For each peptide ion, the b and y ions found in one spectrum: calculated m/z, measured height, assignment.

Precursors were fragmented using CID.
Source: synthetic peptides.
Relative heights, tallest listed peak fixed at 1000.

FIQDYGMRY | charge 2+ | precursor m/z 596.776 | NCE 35
[182.08,30] [y1+]
[261.16,280] [b2+]
[338.18,200] [y2+]
[345.16,30] [y5++]
[389.22,170] [b3+]
[466.70,480] [y7++]
[469.22,110] [y3+]
[504.25,160] [b4+]
[506.24,560] [b8++]
[523.24,80] [y8++]
[526.24,560] [y4+]
[667.31,160] [b5+]
[689.31,300] [y5+]
[724.33,40] [b6+]
[804.33,590] [y6+]
[855.37,60] [b7+]
[932.39,1000] [y7+]
[1011.47,90] [b8+]
[1045.48,20] [y8+]

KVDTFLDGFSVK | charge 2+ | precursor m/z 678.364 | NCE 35
[228.17,60] [b2+]
[246.18,40] [y2+]
[326.67,40] [y6++]
[333.21,320] [y3+]
[343.20,210] [b3+]
[383.21,20] [y7++]
[410.22,20] [b7++]
[438.73,20] [b8++]
[444.25,190] [b4+]
[480.28,150] [y4+]
[507.27,40] [y9++]
[512.26,70] [b9++]
[537.30,410] [y5+]
[555.78,150] [b10++]
[564.78,190] [y10++]
[591.31,370] [b5+]
[605.31,330] [b11++]
[614.32,360] [y11++]
[652.33,850] [y6+]
[704.40,190] [b6+]
[765.41,1000] [y7+]
[819.42,300] [b7+]
[876.45,100] [b8+]
[912.48,850] [y8+]
[1013.53,460] [y9+]
[1023.51,240] [b9+]
[1110.55,140] [b10+]
[1128.56,530] [y10+]
[1209.61,60] [b11+]
[1227.63,20] [y11+]

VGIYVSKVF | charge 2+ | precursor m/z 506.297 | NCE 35
[157.10,10] [b2+]
[166.09,280] [y1+]
[265.15,120] [y2+]
[270.18,150] [b3+]
[371.71,20] [y6++]
[374.22,50] [b7++]
[393.25,120] [y3+]
[423.76,310] [b8++]
[428.25,210] [y7++]
[433.24,220] [b4+]
[456.76,30] [y8++]
[480.28,430] [y4+]
[532.31,170] [b5+]
[579.35,460] [y5+]
[619.34,70] [b6+]
[742.41,810] [y6+]
[747.44,280] [b7+]
[846.51,1000] [b8+]
[855.50,70] [y7+]
[912.52,80] [y8+]

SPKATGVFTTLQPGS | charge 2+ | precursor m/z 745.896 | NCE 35
[260.12,260] [y3+]
[313.19,20] [b3+]
[384.22,10] [b4+]
[388.18,50] [y4+]
[445.24,10] [b9++]
[485.27,20] [b5+]
[542.29,10] [b6+]
[552.31,20] [b11++]
[602.31,30] [y6+]
[616.34,120] [b12++]
[641.36,200] [b7+]
[653.85,20] [y13++]
[664.86,30] [b13++]
[693.37,110] [b14++]
[702.38,40] [y14++]
[703.36,70] [y7+]
[788.43,80] [b8+]
[850.43,160] [y8+]
[889.48,60] [b9+]
[990.53,40] [b10+]
[1006.52,20] [y10+]
[1103.61,160] [b11+]
[1107.57,10] [y11+]
[1178.61,10] [y12+]
[1231.67,1000] [b12+]

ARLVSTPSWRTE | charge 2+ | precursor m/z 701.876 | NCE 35
[228.15,110] [b2+]
[249.11,60] [y2+]
[314.69,10] [b6++]
[341.23,60] [b3+]
[388.19,100] [y6++]
[405.21,60] [y3+]
[438.71,10] [y7++]
[440.30,140] [b4+]
[482.23,30] [y8++]
[499.77,40] [b9++]
[527.33,130] [b5+]
[531.76,20] [y9++]
[577.83,1000] [b10++]
[588.31,30] [y10++]
[591.29,80] [y4+]
[628.38,680] [b6+]
[666.36,110] [y11++]
[678.32,210] [y5+]
[725.43,20] [b7+]
[775.37,700] [y6+]
[812.46,260] [b8+]
[876.42,240] [y7+]
[963.45,650] [y8+]
[998.54,220] [b9+]
[1062.52,330] [y9+]
[1175.61,540] [y10+]

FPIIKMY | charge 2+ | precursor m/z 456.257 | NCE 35
[182.08,70] [y1+]
[245.13,130] [b2+]
[313.12,30] [y2+]
[334.20,50] [y5++]
[358.21,60] [b3+]
[365.72,40] [b6++]
[382.72,1000] [y6++]
[441.22,60] [y3+]
[471.30,20] [b4+]
[554.30,160] [y4+]
[599.39,30] [b5+]
[667.38,360] [y5+]
[730.43,90] [b6+]
[764.44,100] [y6+]

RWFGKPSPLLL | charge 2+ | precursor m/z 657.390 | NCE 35
[245.19,160] [y2+]
[412.77,20] [y8++]
[478.76,40] [b8++]
[486.30,130] [y9++]
[535.30,660] [b9++]
[542.35,330] [y5+]
[579.34,10] [y10++]
[591.84,1000] [b10++]
[639.41,200] [y6+]
[956.51,30] [b8+]
[971.59,60] [y9+]
[1069.59,320] [b9+]
[1182.68,10] [b10+]

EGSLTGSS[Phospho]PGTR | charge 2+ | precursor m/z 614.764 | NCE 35
[274.10,60] [b3+]
[276.17,30] [y2+]
[333.19,30] [y3+]
[342.64,60] [y6++]
[387.19,60] [b4+]
[421.67,40] [y8++]
[430.24,710] [y4+]
[478.22,110] [y9++]
[488.24,100] [b5+]
[521.73,320] [y10++]
[545.26,60] [b6+]
[550.24,70] [y11++]
[597.24,1000] [y5+]
[632.29,20] [b7+]
[684.27,210] [y6+]
[741.29,660] [y7+]
[799.29,20] [b8+]
[842.34,500] [y8+]
[955.42,40] [y9+]
[1042.46,30] [y10+]
[1099.48,20] [y11+]

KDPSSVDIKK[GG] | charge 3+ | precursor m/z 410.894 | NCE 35
[195.13,40] [y2++]
[251.67,170] [y3++]
[258.13,30] [b5++]
[341.18,20] [b3+]
[365.17,60] [b7++]
[389.25,360] [y2+]
[421.72,30] [b8++]
[428.21,90] [b4+]
[445.75,170] [y7++]
[485.76,170] [b9++]
[502.33,330] [y3+]
[515.25,950] [b5+]
[551.79,340] [y9++]
[614.31,270] [b6+]
[617.36,1000] [y4+]
[716.43,50] [y5+]
[729.34,400] [b7+]
[803.46,30] [y6+]
[842.43,50] [b8+]
[890.49,10] [y7+]
[970.52,30] [b9+]

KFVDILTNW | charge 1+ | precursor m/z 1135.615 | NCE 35
[375.24,70] [b3+]
[420.19,20] [y3+]
[490.27,220] [b4+]
[533.27,30] [y4+]
[603.35,430] [b5+]
[646.36,60] [y5+]
[716.43,770] [b6+]
[761.38,20] [y6+]
[817.48,700] [b7+]
[860.45,30] [y7+]
[931.52,1000] [b8+]
[1007.52,30] [y8+]

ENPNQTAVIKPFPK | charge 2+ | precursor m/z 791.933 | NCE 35
[244.09,70] [b2+]
[391.23,20] [y3+]
[455.19,10] [b4+]
[488.29,170] [y4+]
[548.29,30] [b10++]
[564.84,50] [y10++]
[583.25,30] [b5+]
[616.38,220] [y5+]
[621.86,10] [y11++]
[670.39,1000] [y12++]
[684.29,50] [b6+]
[718.88,30] [b13++]
[727.41,180] [y13++]
[729.47,140] [y6+]
[755.33,60] [b7+]
[828.53,120] [y7+]
[854.40,60] [b8+]
[899.57,130] [y8+]
[967.48,90] [b9+]
[1000.62,180] [y9+]
[1128.68,30] [y10+]
[1192.63,10] [b11+]
[1242.72,30] [y11+]
[1339.70,120] [b12+]

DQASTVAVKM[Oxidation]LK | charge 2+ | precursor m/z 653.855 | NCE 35
[244.09,490] [b2+]
[260.20,70] [y2+]
[315.13,330] [b3+]
[353.22,60] [y6++]
[402.16,90] [b4+]
[407.23,330] [y3+]
[450.74,60] [b9++]
[453.28,120] [y8++]
[496.79,230] [y9++]
[503.21,40] [b5+]
[524.26,100] [b10++]
[532.31,620] [y10++]
[535.33,600] [y4+]
[580.80,70] [b11++]
[596.34,1000] [y11++]
[602.28,180] [b6+]
[634.40,520] [y5+]
[673.32,90] [b7+]
[705.43,980] [y6+]
[772.38,120] [b8+]
[804.50,570] [y7+]
[900.48,30] [b9+]
[905.55,500] [y8+]
[992.58,620] [y9+]
[1047.51,90] [b10+]
[1063.62,470] [y10+]
[1160.60,190] [b11+]

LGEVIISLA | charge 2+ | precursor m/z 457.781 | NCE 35
[203.14,10] [y2+]
[290.17,570] [y3+]
[399.22,80] [b4+]
[403.26,340] [y4+]
[512.31,320] [b5+]
[516.34,50] [y5+]
[625.39,1000] [b6+]
[712.42,20] [b7+]
[825.51,50] [b8+]